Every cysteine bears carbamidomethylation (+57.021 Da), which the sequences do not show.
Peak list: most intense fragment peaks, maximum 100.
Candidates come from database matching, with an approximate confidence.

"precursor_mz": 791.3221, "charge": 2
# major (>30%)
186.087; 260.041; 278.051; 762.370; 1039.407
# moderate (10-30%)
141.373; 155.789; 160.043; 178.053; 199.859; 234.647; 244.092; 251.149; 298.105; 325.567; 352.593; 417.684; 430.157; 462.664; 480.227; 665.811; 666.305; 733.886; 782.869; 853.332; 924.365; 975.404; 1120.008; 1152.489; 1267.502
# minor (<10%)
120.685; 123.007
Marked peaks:
m/z 186.087: b2
m/z 298.105: b3-NH3
m/z 430.157: b4
m/z 853.332: y7
m/z 924.365: y8
m/z 975.404: y9-CH4SO
m/z 1039.407: y9
m/z 1152.489: y10
m/z 1267.502: y11
Putative IDs:
1. ANEDIDADM[Oxidation]ESEAR, fairly high
Modifications: oxidation on M9 | Molecular formula: C60H96N18O30S | Monoisotopic mass: 1580.6260 Da | Error: +2.3 ppm | Share of listed intensity explained: 34% | Bond coverage: 6 of 13 | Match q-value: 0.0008 | Source protein: ISWI one complex protein 4 (IOC4, Q04213) | Observed mass: 1580.630 Da | Order not fixed by the main ion series: A1-N2, D8-R14

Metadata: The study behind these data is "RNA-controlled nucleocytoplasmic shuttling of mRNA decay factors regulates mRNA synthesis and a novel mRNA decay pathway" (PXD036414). In terms of species, the sample is from Saccharomyces cerevisiae. The sample: treatment: anti-FLAG pull-down (bait Xrn1-FLAG); extract: SDS-PAGE in-gel tryptic digest. Cleaved with trypsin. The mass spectrometer used was Q Exactive, with HCD as the fragmentation method.